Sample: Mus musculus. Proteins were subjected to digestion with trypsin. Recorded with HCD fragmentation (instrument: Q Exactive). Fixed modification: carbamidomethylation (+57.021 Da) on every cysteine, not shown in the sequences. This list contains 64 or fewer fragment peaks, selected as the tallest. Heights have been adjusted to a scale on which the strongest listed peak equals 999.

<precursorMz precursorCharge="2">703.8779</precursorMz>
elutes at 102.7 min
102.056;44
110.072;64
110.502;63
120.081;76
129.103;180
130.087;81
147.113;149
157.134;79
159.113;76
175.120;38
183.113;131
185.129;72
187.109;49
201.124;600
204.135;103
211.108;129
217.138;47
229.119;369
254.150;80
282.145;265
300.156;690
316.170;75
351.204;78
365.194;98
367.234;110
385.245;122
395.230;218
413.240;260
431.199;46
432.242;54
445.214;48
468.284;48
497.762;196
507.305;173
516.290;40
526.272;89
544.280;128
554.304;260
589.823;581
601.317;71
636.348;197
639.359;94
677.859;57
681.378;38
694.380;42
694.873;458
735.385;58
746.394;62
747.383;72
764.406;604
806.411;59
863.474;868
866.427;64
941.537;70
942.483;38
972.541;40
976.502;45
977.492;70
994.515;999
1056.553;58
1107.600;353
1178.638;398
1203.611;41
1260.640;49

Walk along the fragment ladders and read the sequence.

The precursor appears at m/z 703.8779 with charge 2+; its neutral mass is 1405.741 Da.

With water plus a proton (19.018) as the starting point, the y ladder from the C-terminus reads:
y1 147.113: +128.095 = K
y2 204.135: +57.022 = G
y3 351.204: +147.069 = F
y4 507.305: +156.101 = R
y5 636.348: +129.043 = E
y6 764.406: +128.058 = Q
y7 863.474: +99.068 = V
y8 994.515: +131.041 = M
y9 1107.600: +113.085 = L/I
y10 1178.638: +71.038 = A
Remainder from the last y ion to MH+: 228.11 = possibly D + L/I, or E + V, or M + P

b fragments, read from the N-terminus, starting with one proton (1.007):
b2 229.119: +228.112 = possibly D + L/I, or E + V, or M + P
b3 300.156: +71.037 = A
b4 413.240: +113.084 = L/I
b5 544.280: +131.040 = M
b? 1056.553: +512.273 = a stretch of undetermined residues
b? 1203.611: +147.058 = F
b? 1260.640: +57.029 = G
MH+ less water exceeds the last b ion by 128.10, corresponding to K

Partial sequence: (228.112 Da)ALMVQERFGK. Any L could be I.

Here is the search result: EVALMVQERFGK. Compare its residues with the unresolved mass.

228.112: EV, 228.111 by calculation
The peptide's calculated mass is 1405.739 Da.

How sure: 0.99
Identified fragments: 102.056 a1, 120.081 imm(F), 129.103 y1-H2O, 130.087 y1-NH3, 147.113 y1, 157.134 internal-AL-CO, 185.129 internal-AL, 187.109 y2-NH3, 201.124 a2, 204.135 y2, 211.108 b2-H2O, 229.119 b2, 282.145 b3-H2O, 300.156 b3, 316.170 internal-ALM, 351.204 y3, 385.245 a4, 395.230 b4-H2O, 413.240 b4, 432.242 y7++, 497.762 y8++, 507.305 y4, 526.272 b5-H2O, 544.280 b5, 554.304 y9++, 589.823 y10++, 636.348 y5, 639.359 y11++, 694.873 prec-H2O++, 746.394 y6-H2O, 747.383 y6-NH3, 764.406 y6, 863.474 y7, 976.502 y8-H2O, 977.492 y8-NH3, 994.515 y8, 1056.553 b9, 1107.600 y9, 1178.638 y10, 1203.611 b10, 1260.640 b11